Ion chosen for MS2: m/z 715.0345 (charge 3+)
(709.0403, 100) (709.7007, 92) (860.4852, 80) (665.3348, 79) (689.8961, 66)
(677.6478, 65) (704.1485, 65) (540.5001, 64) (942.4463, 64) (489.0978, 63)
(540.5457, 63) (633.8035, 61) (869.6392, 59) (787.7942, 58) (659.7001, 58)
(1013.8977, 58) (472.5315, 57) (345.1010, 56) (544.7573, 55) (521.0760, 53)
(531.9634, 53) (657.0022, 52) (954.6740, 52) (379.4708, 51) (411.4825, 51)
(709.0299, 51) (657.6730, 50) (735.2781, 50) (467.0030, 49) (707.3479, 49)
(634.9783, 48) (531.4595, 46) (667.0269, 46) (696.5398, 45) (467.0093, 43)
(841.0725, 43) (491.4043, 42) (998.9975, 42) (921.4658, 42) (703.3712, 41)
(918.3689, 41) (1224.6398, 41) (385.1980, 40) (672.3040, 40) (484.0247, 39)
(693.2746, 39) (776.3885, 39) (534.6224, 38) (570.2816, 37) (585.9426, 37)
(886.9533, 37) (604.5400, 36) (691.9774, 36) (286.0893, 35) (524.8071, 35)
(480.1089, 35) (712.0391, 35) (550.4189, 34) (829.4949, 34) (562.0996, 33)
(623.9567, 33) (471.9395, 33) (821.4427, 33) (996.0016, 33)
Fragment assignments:
860.4852  y7
942.4463  b17++
998.9975  b18++
633.8035  b12-NH3++
709.0299  precursor-H2O+++
Suggested sequence: GTSKESAMKTYVEKVDELK
Conf.: 60%
Neutral mass: 2142.082 Da

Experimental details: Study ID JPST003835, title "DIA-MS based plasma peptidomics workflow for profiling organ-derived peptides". Material from Mus musculus was analysed. Peptides analyzed as is, no protease digest. The data come from timsTOF HT.